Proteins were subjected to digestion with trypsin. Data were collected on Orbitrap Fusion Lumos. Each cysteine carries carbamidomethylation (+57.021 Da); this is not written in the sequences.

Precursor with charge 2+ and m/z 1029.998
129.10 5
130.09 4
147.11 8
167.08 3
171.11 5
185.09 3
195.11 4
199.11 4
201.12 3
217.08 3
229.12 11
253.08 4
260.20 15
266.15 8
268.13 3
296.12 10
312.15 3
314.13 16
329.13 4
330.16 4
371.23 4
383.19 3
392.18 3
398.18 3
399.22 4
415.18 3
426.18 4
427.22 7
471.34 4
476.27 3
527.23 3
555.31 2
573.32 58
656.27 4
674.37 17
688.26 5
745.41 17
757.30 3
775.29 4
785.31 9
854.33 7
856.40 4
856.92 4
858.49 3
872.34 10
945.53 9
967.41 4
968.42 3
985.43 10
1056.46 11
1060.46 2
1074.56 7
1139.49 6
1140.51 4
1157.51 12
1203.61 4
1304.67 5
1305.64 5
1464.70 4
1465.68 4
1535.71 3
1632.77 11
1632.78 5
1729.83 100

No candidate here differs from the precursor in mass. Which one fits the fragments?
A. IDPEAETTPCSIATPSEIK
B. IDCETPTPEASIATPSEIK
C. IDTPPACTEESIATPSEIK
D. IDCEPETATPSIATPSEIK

Result: C, IDTPPACTEESIATPSEIK. Matched b and y ions stand at 9 for A, 9 for B, 20 for C and 9 for D.

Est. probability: 99%
Fragment annotation:
ion	m/z
y1-H2O+	129.10
y1-NH3+	130.09
y1+	147.11
int(PS-H2O)	167.08
int(TP-CO)	171.11
int(PS)	185.09
int(PP)	195.11
int(TP)	199.11
a2+	201.12
int(DT)	217.08
b2+	229.12
y2+	260.20
int(PPA)	266.15
int(DTP-H2O)	296.12
b3-H2O+	312.15
int(DTP)	314.13
int(PAC)	329.13
b3+	330.16
y3-H2O+	371.23
a4+	399.22
int(TPSE)	415.18
int(PPAC)	426.18
b4+	427.22
y4+	476.27
int(PPACT)	527.23
y5-H2O+	555.31
y5+	573.32
int(PPACTE)	656.27
y6+	674.37
int(PACTEE)	688.26
y7+	745.41
b8+	856.40
y16-NH3++	856.92
y8+	858.49
y9+	945.53
b9-H2O+	967.41
b9+	985.43
y10+	1074.56
y11+	1203.61
y12+	1304.67
y13+	1464.70
y14+	1535.71
y15+	1632.78
y16+	1729.83